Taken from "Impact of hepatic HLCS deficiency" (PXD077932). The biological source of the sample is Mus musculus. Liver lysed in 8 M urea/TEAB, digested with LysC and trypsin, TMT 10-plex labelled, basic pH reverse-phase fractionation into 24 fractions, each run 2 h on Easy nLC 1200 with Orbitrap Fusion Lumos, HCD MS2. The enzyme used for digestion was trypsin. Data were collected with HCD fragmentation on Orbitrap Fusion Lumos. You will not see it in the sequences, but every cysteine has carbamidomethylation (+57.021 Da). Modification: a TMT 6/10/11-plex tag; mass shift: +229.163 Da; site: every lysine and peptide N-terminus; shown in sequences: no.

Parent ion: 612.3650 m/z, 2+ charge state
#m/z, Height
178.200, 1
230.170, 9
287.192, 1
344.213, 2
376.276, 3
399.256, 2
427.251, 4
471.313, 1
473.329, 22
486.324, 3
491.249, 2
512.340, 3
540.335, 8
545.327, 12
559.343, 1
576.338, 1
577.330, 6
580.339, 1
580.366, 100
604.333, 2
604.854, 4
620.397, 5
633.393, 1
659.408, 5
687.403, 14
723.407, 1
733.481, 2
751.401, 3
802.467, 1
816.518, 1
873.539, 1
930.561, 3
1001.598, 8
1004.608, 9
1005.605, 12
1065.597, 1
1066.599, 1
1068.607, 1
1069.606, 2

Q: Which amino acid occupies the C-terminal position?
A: Lysine (K)

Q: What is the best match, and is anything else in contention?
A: GGM(ox)LFPK - 99%

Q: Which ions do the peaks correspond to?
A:
| m/z | ion |
|---|---|
| 230.170 | cleaved tag |
| 287.192 | b1 |
| 344.213 | b2 |
| 376.276 | y1 |
| 427.251 | b3-64 |
| 473.329 | y2 |
| 491.249 | b3 |
| 540.335 | b4-64 |
| 576.338 | a4 |
| 580.366 | precursor-64^2+ |
| 604.333 | b4 |
| 620.397 | y3 |
| 687.403 | b5-64 |
| 723.407 | a5 |
| 733.481 | y4 |
| 751.401 | b5 |
| 816.518 | y5-64 |
| 873.539 | y6-64 |

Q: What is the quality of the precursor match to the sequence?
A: Against the calculated m/z of 612.3648, the error is +0.4 ppm.

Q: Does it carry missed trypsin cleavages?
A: No site was missed.

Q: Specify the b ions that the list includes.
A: b1, b2, b3, b4 and b5.

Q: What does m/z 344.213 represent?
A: The ion observed at m/z 344.213 is b2. It represents the first 2 residues (GG), charge 1+.